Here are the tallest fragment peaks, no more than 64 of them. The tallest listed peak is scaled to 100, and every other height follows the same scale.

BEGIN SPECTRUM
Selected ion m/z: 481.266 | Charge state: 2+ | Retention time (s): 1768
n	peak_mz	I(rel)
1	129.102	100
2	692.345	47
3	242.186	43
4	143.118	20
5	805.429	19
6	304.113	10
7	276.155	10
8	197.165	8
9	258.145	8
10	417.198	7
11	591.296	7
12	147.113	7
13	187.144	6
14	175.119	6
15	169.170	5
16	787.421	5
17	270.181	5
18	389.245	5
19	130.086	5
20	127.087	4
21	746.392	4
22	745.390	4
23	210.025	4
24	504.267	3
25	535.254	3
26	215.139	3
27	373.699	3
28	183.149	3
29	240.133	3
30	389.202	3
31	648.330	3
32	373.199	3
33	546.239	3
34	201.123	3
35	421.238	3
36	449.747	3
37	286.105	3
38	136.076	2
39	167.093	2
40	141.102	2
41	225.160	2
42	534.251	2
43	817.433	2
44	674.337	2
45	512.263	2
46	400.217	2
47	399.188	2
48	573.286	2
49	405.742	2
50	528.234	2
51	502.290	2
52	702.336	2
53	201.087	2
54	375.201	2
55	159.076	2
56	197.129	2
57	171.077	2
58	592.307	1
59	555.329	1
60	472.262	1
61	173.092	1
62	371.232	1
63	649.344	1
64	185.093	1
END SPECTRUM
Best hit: [Carbamidomethyl]-VLTSDIEK
Assignment confidence: good
Close rivals: none
Monoisotopic mass: 960.5128 Da | Intensity explained: 69% | Backbone bonds with an ion: 7 of 7 | Source protein: NADP-dependent malic enzyme (ME1, P48163) | Residues: 89-96 | Order not fixed by the main ion series: none
Matched peaks: 129.102 a1 | 130.086 y1-NH3 | 147.113 y1 | 187.144 LT-CO internal | 197.129 LT-H2O internal | 215.139 LT internal | 242.186 a2 | 258.145 y2-H2O | 270.181 b2 | 276.155 y2 | 286.105 TSD-H2O internal | 304.113 TSD internal | 371.232 b3 | 417.198 LTSD internal | 472.262 p-H2O++ | 504.267 y4 | 573.286 b5 | 591.296 y5 | 674.337 y6-H2O | 692.345 y6 | 787.421 y7-H2O | 805.429 y7

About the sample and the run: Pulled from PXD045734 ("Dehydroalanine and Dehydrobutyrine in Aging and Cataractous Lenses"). The specimen is from Homo sapiens. Conditions of this sample: material: lens fiber cells; extract: urea-insoluble fraction; lens region: cortex. Peptides were produced with trypsin as the protease. The peptide ions were fragmented by HCD; the mass spectrometer was Q Exactive.